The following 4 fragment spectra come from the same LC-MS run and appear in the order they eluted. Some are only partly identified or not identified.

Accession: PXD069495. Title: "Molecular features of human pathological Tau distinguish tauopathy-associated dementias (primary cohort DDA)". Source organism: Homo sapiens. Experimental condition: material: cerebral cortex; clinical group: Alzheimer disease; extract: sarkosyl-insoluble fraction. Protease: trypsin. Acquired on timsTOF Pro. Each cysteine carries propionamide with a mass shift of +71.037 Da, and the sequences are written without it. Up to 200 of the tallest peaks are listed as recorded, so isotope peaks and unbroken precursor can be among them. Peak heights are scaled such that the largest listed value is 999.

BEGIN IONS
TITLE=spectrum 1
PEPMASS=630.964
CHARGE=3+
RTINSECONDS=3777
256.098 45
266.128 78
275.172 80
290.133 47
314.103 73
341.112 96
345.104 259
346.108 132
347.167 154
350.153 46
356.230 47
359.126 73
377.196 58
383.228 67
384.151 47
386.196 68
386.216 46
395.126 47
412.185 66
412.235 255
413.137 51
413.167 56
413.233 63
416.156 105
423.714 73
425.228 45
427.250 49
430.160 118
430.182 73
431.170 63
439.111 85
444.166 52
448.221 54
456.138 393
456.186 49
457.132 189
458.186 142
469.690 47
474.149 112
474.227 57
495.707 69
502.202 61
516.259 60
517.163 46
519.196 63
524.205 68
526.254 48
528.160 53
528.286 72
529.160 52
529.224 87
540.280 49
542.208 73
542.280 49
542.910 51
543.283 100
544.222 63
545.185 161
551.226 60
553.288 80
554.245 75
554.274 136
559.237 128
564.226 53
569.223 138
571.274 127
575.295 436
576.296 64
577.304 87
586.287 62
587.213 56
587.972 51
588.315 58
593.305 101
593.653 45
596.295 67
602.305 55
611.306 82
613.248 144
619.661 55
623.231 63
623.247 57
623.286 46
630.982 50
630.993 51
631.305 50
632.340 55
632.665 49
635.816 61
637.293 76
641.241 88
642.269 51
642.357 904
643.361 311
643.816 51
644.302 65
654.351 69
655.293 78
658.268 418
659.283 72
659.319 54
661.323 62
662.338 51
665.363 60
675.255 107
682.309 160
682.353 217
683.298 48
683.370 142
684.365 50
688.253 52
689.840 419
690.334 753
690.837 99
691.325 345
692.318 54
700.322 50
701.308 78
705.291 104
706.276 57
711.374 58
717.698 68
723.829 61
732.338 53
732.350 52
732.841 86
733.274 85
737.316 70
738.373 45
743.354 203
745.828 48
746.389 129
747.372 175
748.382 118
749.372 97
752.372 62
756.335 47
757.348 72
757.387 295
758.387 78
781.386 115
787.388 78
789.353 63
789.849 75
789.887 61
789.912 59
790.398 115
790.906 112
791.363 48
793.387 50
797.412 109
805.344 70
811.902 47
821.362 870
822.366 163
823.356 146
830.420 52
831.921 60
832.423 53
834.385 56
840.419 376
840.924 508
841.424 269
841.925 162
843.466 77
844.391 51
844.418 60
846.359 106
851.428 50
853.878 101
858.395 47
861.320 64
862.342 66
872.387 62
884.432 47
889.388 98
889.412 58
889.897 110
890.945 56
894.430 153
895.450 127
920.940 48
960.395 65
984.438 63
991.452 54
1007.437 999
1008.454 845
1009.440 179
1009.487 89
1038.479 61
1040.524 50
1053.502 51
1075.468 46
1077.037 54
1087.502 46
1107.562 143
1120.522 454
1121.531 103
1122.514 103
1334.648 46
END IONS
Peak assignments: y_2 +QK = 275.17; y_3 +H = 412.24; y_4 +Y = 575.30; y_5 +D = 690.33; y_6 +M = 821.36; y_7 +W = 1007.44; y_8 +L = 1120.52; y_12++ = 789.35; y_13++ +E = 853.88; y_14++ +A = 889.39; b_6 = 658.27; b_8 +LL = 884.43; y_7-NH3++ = 495.71; b_6-NH3 = 641.24; b_9-NH3 = 1053.50; int N(deam)ND = 345.10; int DYH = 416.16; int AEN(deam)N = 430.16; int N(deam)NDL = 458.19; int EN(deam)ND = 474.15; int DLLW = 528.29; int N(deam)ND iso1 = 346.11; y_4 iso1 = 576.30; y_12++ iso1 = 789.85; y_6 iso1 = 822.37; y_14++ iso1 = 889.90; y_8 iso1 = 1121.53
Suggested sequence: IAEN(deam)NDLLWMDYHQK
Conf.: 55%
Other candidates: IAENN(deam)DLLWMDYHQK (45%)
The site of the modification is ambiguous.

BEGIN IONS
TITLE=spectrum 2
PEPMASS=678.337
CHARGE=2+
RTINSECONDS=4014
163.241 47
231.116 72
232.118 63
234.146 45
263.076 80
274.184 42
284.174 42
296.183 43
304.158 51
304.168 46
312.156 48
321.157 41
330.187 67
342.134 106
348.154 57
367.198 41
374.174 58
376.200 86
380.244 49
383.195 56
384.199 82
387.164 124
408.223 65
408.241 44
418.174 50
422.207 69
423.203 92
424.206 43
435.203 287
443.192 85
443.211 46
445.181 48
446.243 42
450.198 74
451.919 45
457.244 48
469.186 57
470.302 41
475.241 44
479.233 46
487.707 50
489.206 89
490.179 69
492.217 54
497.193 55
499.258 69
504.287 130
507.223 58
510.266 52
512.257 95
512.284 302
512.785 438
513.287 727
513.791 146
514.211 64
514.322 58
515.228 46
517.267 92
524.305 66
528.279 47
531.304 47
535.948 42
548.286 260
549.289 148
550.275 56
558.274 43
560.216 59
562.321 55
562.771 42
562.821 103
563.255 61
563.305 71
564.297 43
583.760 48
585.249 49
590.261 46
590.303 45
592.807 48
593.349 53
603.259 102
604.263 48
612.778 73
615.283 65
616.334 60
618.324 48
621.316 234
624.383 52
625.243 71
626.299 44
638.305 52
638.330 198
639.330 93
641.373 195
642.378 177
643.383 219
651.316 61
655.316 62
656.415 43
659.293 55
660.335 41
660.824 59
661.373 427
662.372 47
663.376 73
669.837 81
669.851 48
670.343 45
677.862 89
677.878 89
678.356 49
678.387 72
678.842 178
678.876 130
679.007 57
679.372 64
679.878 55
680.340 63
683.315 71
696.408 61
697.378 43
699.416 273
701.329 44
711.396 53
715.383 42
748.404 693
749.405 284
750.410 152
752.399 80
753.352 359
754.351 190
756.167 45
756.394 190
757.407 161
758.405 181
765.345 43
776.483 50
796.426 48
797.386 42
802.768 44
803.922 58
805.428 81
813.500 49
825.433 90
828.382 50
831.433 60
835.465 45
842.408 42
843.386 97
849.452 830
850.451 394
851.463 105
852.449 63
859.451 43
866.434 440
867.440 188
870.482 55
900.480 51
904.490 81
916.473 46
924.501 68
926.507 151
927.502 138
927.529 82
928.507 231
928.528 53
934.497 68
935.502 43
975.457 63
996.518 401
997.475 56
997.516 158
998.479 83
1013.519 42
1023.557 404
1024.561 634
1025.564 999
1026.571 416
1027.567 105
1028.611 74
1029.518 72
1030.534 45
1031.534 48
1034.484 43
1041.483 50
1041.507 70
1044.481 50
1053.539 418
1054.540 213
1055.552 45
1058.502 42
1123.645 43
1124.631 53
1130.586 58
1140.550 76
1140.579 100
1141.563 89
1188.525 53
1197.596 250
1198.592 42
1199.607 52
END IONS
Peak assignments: y_2 +ER = 304.16; y_3 +M = 435.20; y_4 +L = 548.29; y_5 +L = 661.37; y_6 +S = 748.40; y_7 +T = 849.45; y_8 +F = 996.52; y_9 +G = 1053.54; y_10 +S = 1140.58; y_11 +G = 1197.60; b_6 = 507.22; y_3-NH3 = 418.17; y_7-H2O = 831.43; y_11-H2O++ = 590.30; b_6-H2O = 489.21; b_7-H2O = 590.26; int LME = 374.17; y_4 iso1 = 549.29; y_5 iso1 = 662.37; y_6 iso1 = 749.41; y_6 iso2 = 750.41; y_7 iso1 = 850.45; y_8 iso1 = 997.52; y_9 iso1 = 1054.54; y_9 iso2 = 1055.55; y_11 iso1 = 1198.59
Suggested sequence: GTGSGFTSLLMER
Conf.: 99%
Elemental formula: C57H94N16O20S

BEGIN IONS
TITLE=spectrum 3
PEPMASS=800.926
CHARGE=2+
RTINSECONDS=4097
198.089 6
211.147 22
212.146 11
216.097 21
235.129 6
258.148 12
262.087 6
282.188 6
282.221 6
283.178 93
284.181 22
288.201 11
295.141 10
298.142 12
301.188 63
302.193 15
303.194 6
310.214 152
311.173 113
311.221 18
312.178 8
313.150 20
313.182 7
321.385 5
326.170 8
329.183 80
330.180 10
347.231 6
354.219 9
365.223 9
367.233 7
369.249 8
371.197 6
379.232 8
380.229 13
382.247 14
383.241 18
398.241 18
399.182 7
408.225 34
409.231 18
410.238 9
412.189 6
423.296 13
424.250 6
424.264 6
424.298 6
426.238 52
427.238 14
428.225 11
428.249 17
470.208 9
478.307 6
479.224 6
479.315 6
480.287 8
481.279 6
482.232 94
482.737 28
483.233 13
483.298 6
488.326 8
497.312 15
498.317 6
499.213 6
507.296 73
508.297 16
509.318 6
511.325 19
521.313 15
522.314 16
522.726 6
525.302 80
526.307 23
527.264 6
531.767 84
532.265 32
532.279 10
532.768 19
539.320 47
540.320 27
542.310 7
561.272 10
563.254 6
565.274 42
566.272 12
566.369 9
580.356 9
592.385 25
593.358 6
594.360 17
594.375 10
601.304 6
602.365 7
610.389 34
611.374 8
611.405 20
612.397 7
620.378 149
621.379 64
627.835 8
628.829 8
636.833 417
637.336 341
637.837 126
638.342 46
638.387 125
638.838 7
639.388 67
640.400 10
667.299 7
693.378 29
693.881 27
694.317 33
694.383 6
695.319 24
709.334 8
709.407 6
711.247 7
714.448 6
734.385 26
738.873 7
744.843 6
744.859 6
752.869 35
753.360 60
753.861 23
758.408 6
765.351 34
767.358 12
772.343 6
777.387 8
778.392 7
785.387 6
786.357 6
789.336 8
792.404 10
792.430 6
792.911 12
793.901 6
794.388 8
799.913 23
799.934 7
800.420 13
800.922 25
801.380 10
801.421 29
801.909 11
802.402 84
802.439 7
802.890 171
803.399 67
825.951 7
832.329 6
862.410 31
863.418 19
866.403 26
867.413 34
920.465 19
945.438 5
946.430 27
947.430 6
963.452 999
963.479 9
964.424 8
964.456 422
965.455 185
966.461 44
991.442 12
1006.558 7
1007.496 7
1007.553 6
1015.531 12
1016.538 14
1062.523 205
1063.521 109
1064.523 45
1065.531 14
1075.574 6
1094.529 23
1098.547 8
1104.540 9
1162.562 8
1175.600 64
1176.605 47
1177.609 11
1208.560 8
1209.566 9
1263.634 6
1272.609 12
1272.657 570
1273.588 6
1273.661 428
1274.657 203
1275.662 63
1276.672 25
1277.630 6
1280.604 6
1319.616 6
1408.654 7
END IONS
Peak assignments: y_4 = 565.27; y_5 +E = 694.32; y_6 +A = 765.35; y_7 +T = 866.40; y_8 +P = 963.45; y_8++ = 482.23; y_9 +V = 1062.52; y_9++ = 531.77; y_10 +I = 1175.60; y_11 +P = 1272.66; y_11++ = 636.83; y_12++ +I = 693.38; b_3 +GGT = 216.10; b_4 +I = 329.18; b_5 +P = 426.24; b_6 +I = 539.32; b_7 +V = 638.39; y_8-H2O = 945.44; y_8-NH3 = 946.43; y_11-H2O++ = 627.84; b_3-H2O = 198.09; b_4-H2O = 311.17; b_5-H2O = 408.23; b_6-H2O = 521.31; b_7-H2O = 620.38; a_4 = 301.19; a_5 = 398.24; a_6 = 511.33; a_7 = 610.39; parent-NH3++ = 792.40; parent++ = 800.92; int IP = 211.15; int PIV = 310.21; int IPIV = 423.30; a_4 iso1 = 302.19; a_4 iso2 = 303.19; int PIV iso1 = 311.22; b_4-H2O iso1 = 312.18; b_5-H2O iso1 = 409.23; b_5-H2O iso2 = 410.24; int IPIV iso1 = 424.30; b_5 iso1 = 427.24; y_8++ iso1 = 482.74; y_9++ iso1 = 532.27; y_9++ iso2 = 532.77; b_6 iso1 = 540.32; y_4 iso1 = 566.27; b_7-H2O iso1 = 621.38; y_11++ iso1 = 637.34; y_11++ iso2 = 637.84; y_11++ iso3 = 638.34; b_7 iso1 = 639.39; y_12++ iso1 = 693.88; y_12++ iso2 = 694.38; y_5 iso1 = 695.32; parent-NH3++ iso1 = 792.91; parent++ iso1 = 801.42; y_8-NH3 iso1 = 947.43; y_8 iso1 = 964.46; y_8 iso2 = 965.46; y_8 iso3 = 966.46; y_9 iso1 = 1063.52; y_9 iso2 = 1064.52; y_9 iso3 = 1065.53; y_10 iso1 = 1176.61; y_10 iso2 = 1177.61; y_11 iso1 = 1273.66; y_11 iso2 = 1274.66; y_11 iso3 = 1275.66
Suggested sequence: GGTIPIVPTAEFQDR
Conf.: 99%
Elemental formula: C71H113N19O23

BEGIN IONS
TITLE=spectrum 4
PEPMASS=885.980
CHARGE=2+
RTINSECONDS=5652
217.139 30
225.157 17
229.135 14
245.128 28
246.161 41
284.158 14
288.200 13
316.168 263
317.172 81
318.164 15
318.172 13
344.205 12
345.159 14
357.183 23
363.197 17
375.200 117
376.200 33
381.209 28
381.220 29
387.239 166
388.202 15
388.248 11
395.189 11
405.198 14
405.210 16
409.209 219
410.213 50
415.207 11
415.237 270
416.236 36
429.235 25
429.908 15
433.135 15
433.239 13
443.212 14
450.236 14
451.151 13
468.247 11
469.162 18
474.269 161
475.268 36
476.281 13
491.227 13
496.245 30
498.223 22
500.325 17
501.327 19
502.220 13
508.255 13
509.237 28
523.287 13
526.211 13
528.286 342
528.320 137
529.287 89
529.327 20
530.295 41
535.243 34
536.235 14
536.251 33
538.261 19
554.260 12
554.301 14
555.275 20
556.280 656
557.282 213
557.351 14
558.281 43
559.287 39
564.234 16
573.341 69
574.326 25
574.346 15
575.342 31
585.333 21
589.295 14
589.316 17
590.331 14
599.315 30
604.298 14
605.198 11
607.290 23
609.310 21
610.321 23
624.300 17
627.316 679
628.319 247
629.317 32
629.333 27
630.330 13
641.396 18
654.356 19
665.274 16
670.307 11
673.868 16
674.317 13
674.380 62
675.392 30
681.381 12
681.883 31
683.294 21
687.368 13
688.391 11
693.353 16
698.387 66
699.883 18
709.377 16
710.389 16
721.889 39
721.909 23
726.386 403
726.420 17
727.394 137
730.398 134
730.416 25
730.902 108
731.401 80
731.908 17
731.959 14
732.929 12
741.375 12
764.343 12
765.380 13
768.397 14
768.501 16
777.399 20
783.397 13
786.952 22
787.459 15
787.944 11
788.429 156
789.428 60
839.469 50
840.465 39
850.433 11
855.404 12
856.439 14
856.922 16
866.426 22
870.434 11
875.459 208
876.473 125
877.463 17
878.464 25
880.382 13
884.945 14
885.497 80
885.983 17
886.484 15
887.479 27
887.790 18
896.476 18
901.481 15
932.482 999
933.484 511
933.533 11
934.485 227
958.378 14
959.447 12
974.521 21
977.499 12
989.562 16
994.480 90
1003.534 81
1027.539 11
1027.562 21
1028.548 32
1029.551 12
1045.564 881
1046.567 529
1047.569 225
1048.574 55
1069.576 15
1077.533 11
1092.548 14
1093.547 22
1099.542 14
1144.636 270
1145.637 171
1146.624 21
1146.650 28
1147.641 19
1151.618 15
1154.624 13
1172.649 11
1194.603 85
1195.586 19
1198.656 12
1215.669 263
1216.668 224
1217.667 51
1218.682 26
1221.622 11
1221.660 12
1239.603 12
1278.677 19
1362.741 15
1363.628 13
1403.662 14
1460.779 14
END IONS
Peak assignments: y_2 +AR = 246.16; y_3 +E = 375.20; y_4 +V = 474.27; y_5 +V = 573.34; y_6 +T = 674.38; y_7 +N = 788.43; y_8 +S = 875.46; y_9 +G = 932.48; y_10 +I = 1045.56; y_10++ = 523.29; y_11 +V = 1144.64; y_12 +A = 1215.67; y_13 +F = 1362.74; y_13++ = 681.88; y_14++ +P = 730.40; y_15++ +I = 786.95; b_4 = 409.21; b_5 +F = 556.28; b_6 +A = 627.32; b_7 +V = 726.39; b_8 +I = 839.47; y_2-NH3 = 229.14; y_8-H2O++ = 429.24; y_10-H2O = 1027.56; y_10-NH3 = 1028.55; y_12-NH3 = 1198.66; y_14-NH3++ = 721.89; b_5-H2O = 538.26; b_6-H2O = 609.31; a_3 = 284.16; a_5 = 528.29; a_7 = 698.39; parent-NH3++ = 877.46; int PF = 245.13; int PFA = 316.17; int PFAV = 415.24; int PFAVI = 528.32; int PFA iso1 = 317.17; int PFA iso2 = 318.17; y_3 iso1 = 376.20; b_4 iso1 = 410.21; int PFAV iso1 = 416.24; y_4 iso1 = 475.27; a_5 iso1 = 529.29; int PFAVI iso1 = 529.33; a_5 iso2 = 530.30; b_5 iso1 = 557.28; b_5 iso2 = 558.28; y_5 iso1 = 574.35; b_6 iso1 = 628.32; b_6 iso2 = 629.32; b_7 iso1 = 727.39; y_14++ iso1 = 730.90; y_14++ iso2 = 731.40; y_14++ iso3 = 731.91; y_15++ iso1 = 787.46; y_7 iso1 = 789.43; y_9 iso1 = 933.48; y_9 iso2 = 934.49; y_10-NH3 iso1 = 1029.55; y_10 iso1 = 1046.57; y_10 iso2 = 1047.57; y_10 iso3 = 1048.57; y_11 iso1 = 1145.64; y_11 iso2 = 1146.65; y_12 iso1 = 1216.67; y_12 iso2 = 1217.67
Suggested sequence: (pyro)-ESIPFAVIGSNTVVEAR
Conf.: 75%